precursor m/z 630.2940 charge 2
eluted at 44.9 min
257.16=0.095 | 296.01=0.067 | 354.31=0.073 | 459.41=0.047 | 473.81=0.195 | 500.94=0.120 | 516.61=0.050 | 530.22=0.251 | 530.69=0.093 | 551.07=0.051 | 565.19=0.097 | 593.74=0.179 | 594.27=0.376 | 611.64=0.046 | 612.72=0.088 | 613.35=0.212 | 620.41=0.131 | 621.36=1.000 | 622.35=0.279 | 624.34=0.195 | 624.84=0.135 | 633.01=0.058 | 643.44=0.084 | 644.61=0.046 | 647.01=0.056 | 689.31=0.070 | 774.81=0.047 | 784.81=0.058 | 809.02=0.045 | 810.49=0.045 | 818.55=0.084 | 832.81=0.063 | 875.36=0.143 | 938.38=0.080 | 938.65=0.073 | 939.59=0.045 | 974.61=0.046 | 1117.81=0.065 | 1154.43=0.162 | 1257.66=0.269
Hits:
1. EAIAGETHEFR, 0.99
Elemental formula: C54H82N16O19; Theoretical neutral mass: 1258.5942 Da; Precursor mass error: -16.5 ppm; Intensity explained: 36%; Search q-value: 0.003; Protein match: Rubrerythrin domain-containing protein (dnm_009940, A0A975GKX8); Species: Desulfonema magnum
Annotation: 689.31 y5 | 818.55 y6 | 875.36 y7 | 473.81 y8 2+ | 530.22 y9 2+ | 938.38 b9 | 296.01 b3-H2O | 621.36 prec-H2O 2+

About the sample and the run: Species of origin: Desulfonema magnum str. Montpellier. Experimental condition: material: cells; medium: malate; extract: whole-cell lysate, in-solution tryptic digest (shotgun). The protease used was trypsin. Mass spectrometer: Bruker Daltonics amaZon series. MS2 resolution: low (0.5 m/z tolerance).